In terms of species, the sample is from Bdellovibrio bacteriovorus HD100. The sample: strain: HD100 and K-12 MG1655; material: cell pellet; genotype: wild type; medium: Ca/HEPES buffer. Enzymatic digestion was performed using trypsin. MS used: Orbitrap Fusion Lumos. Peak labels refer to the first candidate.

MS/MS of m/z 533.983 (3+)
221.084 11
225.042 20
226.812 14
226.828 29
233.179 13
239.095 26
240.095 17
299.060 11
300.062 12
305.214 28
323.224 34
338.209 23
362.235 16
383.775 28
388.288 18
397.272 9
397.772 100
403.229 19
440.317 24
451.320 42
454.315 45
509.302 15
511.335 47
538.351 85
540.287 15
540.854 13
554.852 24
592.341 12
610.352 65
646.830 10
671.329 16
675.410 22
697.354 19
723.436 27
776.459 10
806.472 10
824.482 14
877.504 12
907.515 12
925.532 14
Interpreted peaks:
451.320 y1
538.351 y2
675.410 y3
338.209 y3^2
776.459 y4
877.504 y5
362.235 b1
509.302 b2
610.352 b3
723.436 b4
824.482 b5
925.532 b6
592.341 b3-H2O
806.472 b5-H2O
907.515 b6-H2O
305.214 cleaved tag
Interpretation: [+304.2071]-GFTITTHSK[+304.2071]
Reliability: 99%
Modifications: a TMTpro tag on the N-terminus and a TMTpro tag on K9; Chemical formula: C60[13C]14H120N14[15N]4O20; Theoretical neutral mass: 1598.9277 Da; Share of listed intensity explained: 41%; Organism: Bdellovibrio bacteriovorus